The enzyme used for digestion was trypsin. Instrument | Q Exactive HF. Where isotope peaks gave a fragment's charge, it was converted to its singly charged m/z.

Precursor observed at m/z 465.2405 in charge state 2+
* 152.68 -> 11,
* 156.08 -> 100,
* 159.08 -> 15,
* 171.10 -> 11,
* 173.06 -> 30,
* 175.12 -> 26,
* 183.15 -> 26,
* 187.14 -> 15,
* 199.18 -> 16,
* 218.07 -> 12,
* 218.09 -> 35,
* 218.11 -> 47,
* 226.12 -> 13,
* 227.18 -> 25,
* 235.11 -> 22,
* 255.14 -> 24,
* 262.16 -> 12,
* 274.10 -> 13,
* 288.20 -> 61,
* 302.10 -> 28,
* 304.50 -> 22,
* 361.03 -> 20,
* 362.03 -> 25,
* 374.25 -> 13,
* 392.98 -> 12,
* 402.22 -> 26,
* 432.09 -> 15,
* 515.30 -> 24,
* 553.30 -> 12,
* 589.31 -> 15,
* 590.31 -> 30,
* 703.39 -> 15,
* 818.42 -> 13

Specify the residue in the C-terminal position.
The residue is histidine (H).

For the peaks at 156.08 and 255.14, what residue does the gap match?
With a residue mass of 99.07, valine (V) matches the gap of 99.06.

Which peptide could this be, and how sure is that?
#1 DGELLFVH | almost certain, 99%

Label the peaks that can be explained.
y1	156.08
b2	173.06
y2	255.14
a3	274.10
b3	302.10
internal LLF	374.25
y3	402.22
y4	515.30